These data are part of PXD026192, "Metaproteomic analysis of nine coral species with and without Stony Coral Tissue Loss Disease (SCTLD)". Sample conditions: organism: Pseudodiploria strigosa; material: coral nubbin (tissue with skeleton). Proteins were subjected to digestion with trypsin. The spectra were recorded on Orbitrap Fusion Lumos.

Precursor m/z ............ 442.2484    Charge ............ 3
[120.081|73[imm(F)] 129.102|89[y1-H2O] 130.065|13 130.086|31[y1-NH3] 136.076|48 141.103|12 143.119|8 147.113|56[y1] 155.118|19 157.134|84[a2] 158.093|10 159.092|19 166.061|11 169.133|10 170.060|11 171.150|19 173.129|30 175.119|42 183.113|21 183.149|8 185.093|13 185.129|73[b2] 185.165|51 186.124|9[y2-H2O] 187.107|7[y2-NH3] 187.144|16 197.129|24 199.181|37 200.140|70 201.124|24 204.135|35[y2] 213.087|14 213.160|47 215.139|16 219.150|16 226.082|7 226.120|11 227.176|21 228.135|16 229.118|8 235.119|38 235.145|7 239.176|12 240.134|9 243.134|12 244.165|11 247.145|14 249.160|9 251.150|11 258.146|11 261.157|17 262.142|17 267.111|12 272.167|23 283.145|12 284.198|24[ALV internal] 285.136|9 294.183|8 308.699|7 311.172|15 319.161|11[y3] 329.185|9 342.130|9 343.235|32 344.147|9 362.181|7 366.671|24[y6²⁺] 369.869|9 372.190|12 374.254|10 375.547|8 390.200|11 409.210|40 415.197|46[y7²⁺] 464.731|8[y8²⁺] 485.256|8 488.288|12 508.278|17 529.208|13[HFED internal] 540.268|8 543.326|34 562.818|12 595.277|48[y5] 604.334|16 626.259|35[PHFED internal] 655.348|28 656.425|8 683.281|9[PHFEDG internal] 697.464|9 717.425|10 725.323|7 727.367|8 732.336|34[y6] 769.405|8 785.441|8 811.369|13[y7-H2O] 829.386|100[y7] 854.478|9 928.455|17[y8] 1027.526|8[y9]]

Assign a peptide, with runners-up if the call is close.
1. LALVVPHFEDGK: high, 99%

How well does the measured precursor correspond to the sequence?
Taking 442.2468 as the calculated m/z, the error equals +3.5 ppm.

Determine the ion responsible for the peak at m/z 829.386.
m/z 829.386 corresponds to y7, i.e. the last 7 residues (PHFEDGK), charge 1+.

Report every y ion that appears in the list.
y1, y2, y3, y5, y6, y7, y8 and y9.